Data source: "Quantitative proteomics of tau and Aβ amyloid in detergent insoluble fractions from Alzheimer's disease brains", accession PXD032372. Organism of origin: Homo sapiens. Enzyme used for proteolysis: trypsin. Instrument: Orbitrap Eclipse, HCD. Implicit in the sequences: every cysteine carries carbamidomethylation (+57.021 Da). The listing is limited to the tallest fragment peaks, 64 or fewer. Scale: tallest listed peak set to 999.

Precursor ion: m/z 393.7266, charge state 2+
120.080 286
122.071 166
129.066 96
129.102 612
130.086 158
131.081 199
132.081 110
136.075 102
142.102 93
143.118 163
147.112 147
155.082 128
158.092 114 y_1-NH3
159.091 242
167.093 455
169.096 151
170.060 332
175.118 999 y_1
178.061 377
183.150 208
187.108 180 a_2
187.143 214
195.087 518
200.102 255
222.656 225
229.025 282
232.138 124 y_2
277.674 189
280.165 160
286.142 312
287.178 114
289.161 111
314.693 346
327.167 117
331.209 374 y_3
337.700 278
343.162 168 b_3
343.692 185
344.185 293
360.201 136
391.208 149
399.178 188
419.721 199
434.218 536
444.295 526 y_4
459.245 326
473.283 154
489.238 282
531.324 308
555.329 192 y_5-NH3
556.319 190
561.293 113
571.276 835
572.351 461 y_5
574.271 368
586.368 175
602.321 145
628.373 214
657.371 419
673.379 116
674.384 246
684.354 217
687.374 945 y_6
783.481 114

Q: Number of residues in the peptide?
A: Its length is 7 residues.

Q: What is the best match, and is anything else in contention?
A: VDQIVGR
Estimated confidence: 99%

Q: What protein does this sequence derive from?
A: Potassium voltage-gated channel subfamily KQT member 2 (KCNQ2, O43526), residues 589 to 595 (not unique: other genes encoding it, 1).

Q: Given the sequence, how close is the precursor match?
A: Using the theoretical m/z of 393.7271, one obtains an error of -1.1 ppm.

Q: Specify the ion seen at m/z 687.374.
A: The peak at m/z 687.374 belongs to y_6, i.e. the last 6 residues (DQIVGR), charge 1+.

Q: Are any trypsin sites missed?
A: Zero.